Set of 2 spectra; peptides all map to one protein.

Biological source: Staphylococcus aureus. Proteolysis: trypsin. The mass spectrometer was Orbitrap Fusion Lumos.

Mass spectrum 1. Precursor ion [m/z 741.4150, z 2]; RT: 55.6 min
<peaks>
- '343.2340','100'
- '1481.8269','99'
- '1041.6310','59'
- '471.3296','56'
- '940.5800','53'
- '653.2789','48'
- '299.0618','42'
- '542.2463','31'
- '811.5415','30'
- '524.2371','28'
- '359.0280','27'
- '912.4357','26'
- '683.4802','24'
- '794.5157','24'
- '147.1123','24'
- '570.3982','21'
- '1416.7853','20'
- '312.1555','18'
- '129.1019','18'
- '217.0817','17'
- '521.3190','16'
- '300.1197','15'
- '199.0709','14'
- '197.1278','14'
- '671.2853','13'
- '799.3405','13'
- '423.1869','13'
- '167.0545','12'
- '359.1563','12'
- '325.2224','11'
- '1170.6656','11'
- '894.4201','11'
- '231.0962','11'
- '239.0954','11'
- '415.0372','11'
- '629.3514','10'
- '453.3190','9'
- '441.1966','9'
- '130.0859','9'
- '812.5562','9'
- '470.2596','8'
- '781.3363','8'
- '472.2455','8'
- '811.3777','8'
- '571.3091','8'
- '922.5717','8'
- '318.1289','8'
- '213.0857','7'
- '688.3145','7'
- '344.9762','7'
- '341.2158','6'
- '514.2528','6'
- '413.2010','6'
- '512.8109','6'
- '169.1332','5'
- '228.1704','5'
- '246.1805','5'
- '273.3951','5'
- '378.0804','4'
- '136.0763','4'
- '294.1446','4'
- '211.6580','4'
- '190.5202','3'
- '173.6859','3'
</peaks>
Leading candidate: [-17.0265]-QLSETEQLVKPVK
Posterior probability: 99%
What each peak is:
m/z 147.1123: y1
m/z 246.1805: y2
m/z 343.2340: y3
m/z 471.3296: y4
m/z 570.3982: y5
m/z 683.4802: y6
m/z 811.5415: y7
m/z 940.5800: y8
m/z 1041.6310: y9
m/z 521.3190: y9^2+
m/z 1170.6656: y10
m/z 629.3514: y11^2+
m/z 312.1555: b3
m/z 441.1966: b4
m/z 542.2463: b5
m/z 671.2853: b6
m/z 799.3405: b7
m/z 912.4357: b8
m/z 129.1019: y1-H2O
m/z 130.0859: y1-NH3
m/z 228.1704: y2-H2O
m/z 325.2224: y3-H2O
m/z 453.3190: y4-H2O
m/z 794.5157: y7-NH3
m/z 922.5717: y8-H2O
m/z 512.8109: y9-NH3^2+
m/z 294.1446: b3-H2O
m/z 423.1869: b4-H2O
m/z 524.2371: b5-H2O
m/z 653.2789: b6-H2O
m/z 781.3363: b7-H2O
m/z 894.4201: b8-H2O
m/z 197.1278: a2
m/z 413.2010: a4
m/z 514.2528: a5
m/z 1481.8269: precursor
m/z 199.0709: int SE-H2O
m/z 213.0857: int ET-H2O
m/z 217.0817: int SE
m/z 231.0962: int ET
m/z 300.1197: int SET-H2O
m/z 318.1289: int SET
m/z 341.2158: int QLV
m/z 359.1563: int TEQ
m/z 470.2596: int EQLV

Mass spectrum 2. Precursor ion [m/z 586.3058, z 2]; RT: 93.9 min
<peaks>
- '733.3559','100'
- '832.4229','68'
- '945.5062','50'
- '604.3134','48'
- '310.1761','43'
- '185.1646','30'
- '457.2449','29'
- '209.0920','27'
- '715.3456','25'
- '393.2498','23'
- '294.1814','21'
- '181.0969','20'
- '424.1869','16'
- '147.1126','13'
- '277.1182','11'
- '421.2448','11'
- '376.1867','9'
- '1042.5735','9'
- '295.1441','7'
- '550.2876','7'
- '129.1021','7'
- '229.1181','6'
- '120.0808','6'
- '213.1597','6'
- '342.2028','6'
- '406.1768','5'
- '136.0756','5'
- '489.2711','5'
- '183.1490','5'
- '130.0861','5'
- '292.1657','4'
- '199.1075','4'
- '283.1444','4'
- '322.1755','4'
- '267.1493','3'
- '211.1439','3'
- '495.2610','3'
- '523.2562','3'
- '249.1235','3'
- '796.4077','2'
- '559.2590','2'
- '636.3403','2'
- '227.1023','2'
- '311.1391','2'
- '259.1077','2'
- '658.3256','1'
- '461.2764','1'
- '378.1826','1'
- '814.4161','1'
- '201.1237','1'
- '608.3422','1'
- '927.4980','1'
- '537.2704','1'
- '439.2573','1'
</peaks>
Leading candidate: EPLVEFFYK
Posterior probability: 99%
What each peak is:
m/z 147.1126: y1
m/z 310.1761: y2
m/z 457.2449: y3
m/z 604.3134: y4
m/z 733.3559: y5
m/z 832.4229: y6
m/z 945.5062: y7
m/z 227.1023: b2
m/z 439.2573: b4
m/z 129.1021: y1-H2O
m/z 130.0861: y1-NH3
m/z 292.1657: y2-H2O
m/z 715.3456: y5-H2O
m/z 814.4161: y6-H2O
m/z 927.4980: y7-H2O
m/z 209.0920: b2-H2O
m/z 322.1755: b3-H2O
m/z 421.2448: b4-H2O
m/z 550.2876: b5-H2O
m/z 199.1075: a2
m/z 183.1490: int PL-CO
m/z 185.1646: int LV-CO
m/z 201.1237: int VE-CO
m/z 211.1439: int PL
m/z 213.1597: int LV
m/z 229.1181: int VE
m/z 249.1235: int EF-CO
m/z 259.1077: int EF-H2O
m/z 267.1493: int FF-CO
m/z 277.1182: int EF
m/z 283.1444: int FY-CO
m/z 295.1441: int FF
m/z 311.1391: int FY
m/z 342.2028: int LVE
m/z 376.1867: int VEF
m/z 406.1768: int EFF-H2O
m/z 424.1869: int EFF
m/z 489.2711: int LVEF
m/z 523.2562: int VEFF
m/z 120.0808: Imm-F
m/z 136.0756: Imm-Y

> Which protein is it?
Phosphoribosylaminoimidazole-succinocarboxamide synthase (purC, P65891).

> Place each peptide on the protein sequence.
QLSETEQLVKPVK (70-82), EPLVEFFYK (112-120).

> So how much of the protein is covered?
covered=22; length=234 residues; coverage=9%